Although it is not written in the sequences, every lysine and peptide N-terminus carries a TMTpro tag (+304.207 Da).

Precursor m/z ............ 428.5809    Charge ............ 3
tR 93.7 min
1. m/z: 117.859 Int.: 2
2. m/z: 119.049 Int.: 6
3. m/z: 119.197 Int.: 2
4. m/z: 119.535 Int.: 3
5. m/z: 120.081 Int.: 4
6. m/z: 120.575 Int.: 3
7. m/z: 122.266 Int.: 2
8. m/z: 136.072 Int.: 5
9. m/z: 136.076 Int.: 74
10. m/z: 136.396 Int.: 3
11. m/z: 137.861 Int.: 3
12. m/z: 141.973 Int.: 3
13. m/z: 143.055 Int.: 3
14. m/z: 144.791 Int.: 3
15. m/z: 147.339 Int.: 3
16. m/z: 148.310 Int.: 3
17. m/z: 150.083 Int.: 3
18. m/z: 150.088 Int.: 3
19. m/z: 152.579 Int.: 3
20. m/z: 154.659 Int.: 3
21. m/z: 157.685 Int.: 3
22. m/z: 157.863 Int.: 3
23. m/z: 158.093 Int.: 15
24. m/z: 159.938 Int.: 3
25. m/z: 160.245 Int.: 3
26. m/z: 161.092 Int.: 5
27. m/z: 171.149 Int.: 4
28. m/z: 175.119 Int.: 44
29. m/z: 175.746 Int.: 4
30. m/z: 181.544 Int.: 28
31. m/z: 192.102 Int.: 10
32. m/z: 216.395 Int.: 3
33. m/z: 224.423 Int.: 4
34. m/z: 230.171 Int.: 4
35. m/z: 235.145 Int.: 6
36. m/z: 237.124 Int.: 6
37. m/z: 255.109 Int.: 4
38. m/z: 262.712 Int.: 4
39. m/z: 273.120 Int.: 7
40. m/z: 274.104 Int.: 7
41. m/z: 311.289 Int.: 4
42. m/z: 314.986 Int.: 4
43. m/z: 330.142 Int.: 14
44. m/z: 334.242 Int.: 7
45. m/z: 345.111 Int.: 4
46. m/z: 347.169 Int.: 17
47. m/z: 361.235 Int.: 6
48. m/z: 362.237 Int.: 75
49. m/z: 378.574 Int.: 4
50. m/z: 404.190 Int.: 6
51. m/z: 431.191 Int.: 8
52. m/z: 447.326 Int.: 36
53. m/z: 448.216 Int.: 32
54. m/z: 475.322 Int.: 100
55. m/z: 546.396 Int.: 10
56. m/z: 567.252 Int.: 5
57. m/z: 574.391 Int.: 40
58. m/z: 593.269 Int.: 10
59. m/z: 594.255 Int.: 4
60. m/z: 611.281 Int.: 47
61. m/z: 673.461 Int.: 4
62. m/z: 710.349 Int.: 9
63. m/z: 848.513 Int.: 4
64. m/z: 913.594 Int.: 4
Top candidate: GIVVYTGDR 0.99
Calculated mass: 1282.7206 Da | Error: +0.2 ppm | Explained intensity: 74% | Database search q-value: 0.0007 | Protein match: Sodium/potassium-transporting ATPase subunit alpha-1 (Atp1a1, Q8VDN2) | Taxon: Mus musculus
Explained peaks: b2 (475.322) | b1 (362.237) | immonium Y (136.076) | y5 (611.281) | y1 (175.119) | b3 (574.391) | a2 (447.326) | y4 (448.216) | y3 (347.169) | y1-NH3 (158.093) | y3-NH3 (330.142) | a3 (546.396) | y5-H2O (593.269) | y6 (710.349) | y4-NH3 (431.191) | TGD internal (274.104) | a1 (334.242) | y2-NH3 (273.120) | b4 (673.461) | y5-NH3 (594.255)

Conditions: The sample is from Mus musculus. Experimental condition: strain: Ts65Dn x B6C3F1 offspring; material: cerebral cortex synaptic fraction; extract: Triton-insoluble synaptic fraction. Peptides were generated by digestion with trypsin. Acquired on Orbitrap Fusion.